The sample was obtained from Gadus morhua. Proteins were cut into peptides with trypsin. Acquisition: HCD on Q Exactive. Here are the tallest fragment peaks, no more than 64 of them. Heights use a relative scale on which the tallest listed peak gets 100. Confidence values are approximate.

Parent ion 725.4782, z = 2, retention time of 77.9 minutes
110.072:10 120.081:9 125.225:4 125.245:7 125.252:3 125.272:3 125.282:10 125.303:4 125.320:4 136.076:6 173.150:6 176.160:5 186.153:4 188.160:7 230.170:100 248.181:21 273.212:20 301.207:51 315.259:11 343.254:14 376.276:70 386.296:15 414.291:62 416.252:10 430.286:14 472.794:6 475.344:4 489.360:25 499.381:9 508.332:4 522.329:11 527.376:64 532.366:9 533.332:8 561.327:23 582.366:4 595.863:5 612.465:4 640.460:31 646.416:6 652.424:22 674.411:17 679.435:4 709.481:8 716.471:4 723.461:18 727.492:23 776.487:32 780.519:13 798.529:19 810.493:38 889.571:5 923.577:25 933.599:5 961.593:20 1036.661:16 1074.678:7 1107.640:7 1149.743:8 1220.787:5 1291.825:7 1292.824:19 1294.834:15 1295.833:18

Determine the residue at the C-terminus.
Lysine, i.e. K.

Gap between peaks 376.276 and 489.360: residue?
The difference is 113.084, which corresponds to leucine or isoleucine (L/I), residue mass 113.084.

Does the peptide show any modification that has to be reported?
Yes. Modification entry: a TMT 6/10/11-plex tag on the N-terminus and a TMT 6/10/11-plex tag on K9.

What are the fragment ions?
ion	m/z
immonium Y	136.076
cleaved tag	230.170
a1	273.212
b1	301.207
y1	376.276
a2	386.296
b2	414.291
y2	489.360
a3	499.381
b3	527.376
a4	612.465
b4	640.460
y3	652.424
b5-H2O	709.481
p-H2O++	716.471
y4	723.461
b5	727.492
b6-H2O	780.519
b6	798.529
y5	810.493
y6	923.577
a7	933.599
b7	961.593
y7	1036.661
b8	1074.678
y8	1149.743

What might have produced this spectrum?
[+229.1629]-ALLLSAYIK[+229.1629]
Conf.: very high, 99%
Runners-up: none
Probable second peptide in the scan: [+229.1629]-ISMLPFGVK[+229.1629] (2+), giving b2 430.286, y2 475.344, y3 532.366, b3 561.327, b4 674.411, y4 679.435, y5 776.487, y6 889.571, y8 1107.640